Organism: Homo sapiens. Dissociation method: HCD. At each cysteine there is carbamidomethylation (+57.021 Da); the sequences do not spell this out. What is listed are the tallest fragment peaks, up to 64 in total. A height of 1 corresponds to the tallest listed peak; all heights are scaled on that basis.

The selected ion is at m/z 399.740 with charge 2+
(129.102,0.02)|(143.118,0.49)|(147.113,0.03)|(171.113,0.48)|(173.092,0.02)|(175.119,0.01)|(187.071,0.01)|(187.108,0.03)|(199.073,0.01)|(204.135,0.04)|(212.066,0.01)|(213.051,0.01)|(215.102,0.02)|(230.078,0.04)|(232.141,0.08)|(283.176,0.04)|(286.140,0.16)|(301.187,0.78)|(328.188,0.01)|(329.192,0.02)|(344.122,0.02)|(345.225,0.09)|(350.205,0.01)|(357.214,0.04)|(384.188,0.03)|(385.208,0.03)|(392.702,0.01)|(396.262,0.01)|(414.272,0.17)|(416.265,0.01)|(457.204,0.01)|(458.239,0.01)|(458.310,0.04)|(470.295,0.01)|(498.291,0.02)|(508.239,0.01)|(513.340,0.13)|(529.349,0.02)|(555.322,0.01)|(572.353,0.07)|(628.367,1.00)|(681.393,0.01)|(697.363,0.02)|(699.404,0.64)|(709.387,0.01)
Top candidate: VADVLPGK (0.99)
PTMs: none; Calculated monoisotopic mass: 797.4647 Da; Share of listed intensity explained: 88%; Protein match: B box and SPRY domain-containing protein (BSPRY, Q5W0U4); Position in protein: 88-95; Order not shown by the fragments: none
Labelled peaks:
m/z 147.113: y1
m/z 204.135: y2
m/z 301.187: y3
m/z 414.272: y4
m/z 513.340: y5
m/z 628.367: y6
m/z 699.404: y7
m/z 350.205: y7^2+
m/z 171.113: b2
m/z 286.140: b3
m/z 385.208: b4
m/z 498.291: b5
m/z 129.102: y1-H2O
m/z 187.108: y2-NH3
m/z 283.176: y3-H2O
m/z 396.262: y4-H2O
m/z 681.393: y7-H2O
m/z 143.118: a2
m/z 357.214: a4
m/z 470.295: a5
m/z 187.071: int(AD)
m/z 215.102: int(DV)
m/z 328.188: int(DVL)